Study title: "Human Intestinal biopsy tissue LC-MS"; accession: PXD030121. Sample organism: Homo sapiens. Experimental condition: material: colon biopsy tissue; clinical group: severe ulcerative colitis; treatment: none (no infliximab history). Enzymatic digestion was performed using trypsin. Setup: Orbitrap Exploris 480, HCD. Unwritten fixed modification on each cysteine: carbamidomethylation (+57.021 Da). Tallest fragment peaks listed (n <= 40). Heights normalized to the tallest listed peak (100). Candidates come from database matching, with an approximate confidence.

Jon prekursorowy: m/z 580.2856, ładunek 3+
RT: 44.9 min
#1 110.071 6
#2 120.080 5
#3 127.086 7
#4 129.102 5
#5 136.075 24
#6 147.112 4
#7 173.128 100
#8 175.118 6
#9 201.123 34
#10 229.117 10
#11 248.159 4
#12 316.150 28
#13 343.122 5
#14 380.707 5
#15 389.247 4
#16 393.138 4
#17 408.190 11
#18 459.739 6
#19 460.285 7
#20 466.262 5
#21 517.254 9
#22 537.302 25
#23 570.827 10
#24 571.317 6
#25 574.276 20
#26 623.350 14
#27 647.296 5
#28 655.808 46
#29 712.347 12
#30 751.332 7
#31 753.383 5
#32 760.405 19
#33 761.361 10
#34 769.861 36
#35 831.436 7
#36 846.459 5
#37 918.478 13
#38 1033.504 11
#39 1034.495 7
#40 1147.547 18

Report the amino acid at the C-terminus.
R, arginine.

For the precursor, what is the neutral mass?
It comes to 1737.835 Da, via (m/z − 1.00728) × 3.

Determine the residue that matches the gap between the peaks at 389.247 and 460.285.
With a residue mass of 71.037, alanine (A) matches the gap of 71.038.

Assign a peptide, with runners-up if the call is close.
SLDLYNDSAHYALTR (confident)

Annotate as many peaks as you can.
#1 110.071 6 immonium H
#2 120.080 5 ?
#3 127.086 7 ?
#4 129.102 5 ?
#5 136.075 24 immonium Y
#6 147.112 4 ?
#7 173.128 100 a2
#8 175.118 6 y1
#9 201.123 34 b2
#10 229.117 10 internal-LD
#11 248.159 4 ?
#12 316.150 28 b3
#13 343.122 5 ?
#14 380.707 5 y6^2
#15 389.247 4 y3
#16 393.138 4 internal-YND
#17 408.190 11 ?
#18 459.739 6 y8^2
#19 460.285 7 y4
#20 466.262 5 ?
#21 517.254 9 y9^2
#22 537.302 25 ?
#23 570.827 10 ?
#24 571.317 6 ?
#25 574.276 20 y10^2
#26 623.350 14 y5
#27 647.296 5 y11-NH3^2
#28 655.808 46 y11^2
#29 712.347 12 y12^2
#30 751.332 7 ?
#31 753.383 5 ?
#32 760.405 19 y6
#33 761.361 10 ?
#34 769.861 36 y13^2
#35 831.436 7 y7
#36 846.459 5 ?
#37 918.478 13 y8
#38 1033.504 11 y9
#39 1034.495 7 ?
#40 1147.547 18 y10

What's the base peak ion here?
Peak at m/z 173.128, assigned a2: the first 2 residues (SL), charge 1+, minus CO.

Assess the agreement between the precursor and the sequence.
The error is +1.6 ppm relative to the theoretical m/z of 580.2847.

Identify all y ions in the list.
y1, y3, y4, y5, y6, y7, y8, y9, y10, y11, y12 and y13.

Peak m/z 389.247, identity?
The identity of the m/z 389.247 peak is y3: the last 3 residues (LTR), charge 1+.